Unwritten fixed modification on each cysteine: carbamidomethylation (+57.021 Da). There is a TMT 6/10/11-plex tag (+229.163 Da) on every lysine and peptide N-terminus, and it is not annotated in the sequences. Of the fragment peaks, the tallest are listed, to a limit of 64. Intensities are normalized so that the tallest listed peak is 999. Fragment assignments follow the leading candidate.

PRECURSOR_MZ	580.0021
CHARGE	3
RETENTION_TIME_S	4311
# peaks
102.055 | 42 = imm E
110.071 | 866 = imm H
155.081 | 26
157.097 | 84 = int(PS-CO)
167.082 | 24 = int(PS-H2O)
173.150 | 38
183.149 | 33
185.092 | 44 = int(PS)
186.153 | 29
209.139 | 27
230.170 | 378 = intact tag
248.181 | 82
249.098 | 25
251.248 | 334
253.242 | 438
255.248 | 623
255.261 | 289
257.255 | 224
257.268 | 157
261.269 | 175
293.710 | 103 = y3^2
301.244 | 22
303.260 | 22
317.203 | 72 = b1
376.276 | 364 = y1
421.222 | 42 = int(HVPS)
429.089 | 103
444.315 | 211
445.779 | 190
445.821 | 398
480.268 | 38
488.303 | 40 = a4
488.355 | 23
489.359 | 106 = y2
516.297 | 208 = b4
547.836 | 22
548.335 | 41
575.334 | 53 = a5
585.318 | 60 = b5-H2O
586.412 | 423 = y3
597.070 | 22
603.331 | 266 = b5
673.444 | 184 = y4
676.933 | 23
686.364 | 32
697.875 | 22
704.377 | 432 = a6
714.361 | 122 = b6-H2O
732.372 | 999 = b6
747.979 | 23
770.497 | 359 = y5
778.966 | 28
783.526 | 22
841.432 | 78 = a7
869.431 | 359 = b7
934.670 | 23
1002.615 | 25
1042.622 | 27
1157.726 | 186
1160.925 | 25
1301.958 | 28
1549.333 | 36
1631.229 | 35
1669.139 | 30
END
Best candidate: SGAASEHVPSPLK, 99%
Formula: C71[13C]8H130N18[15N]2O23; Theoretical neutral mass: 1736.9827 Da; Precursor error: +1.0 ppm; Bonds covered: 10 of 12; Residues whose order the peaks leave open: G2-A4

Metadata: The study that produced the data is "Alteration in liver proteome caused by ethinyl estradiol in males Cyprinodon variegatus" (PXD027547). Species sampled: Cyprinodon variegatus. Sample conditions: run type: fraction series; material: liver; sex: male; TMT mix: 5 ethinyl estradiol 100 ng/L pools and 5 solvent control (DMSO) pools; time: 7 days exposure. The enzyme used for digestion was trypsin. Data were collected on LTQ Orbitrap Elite.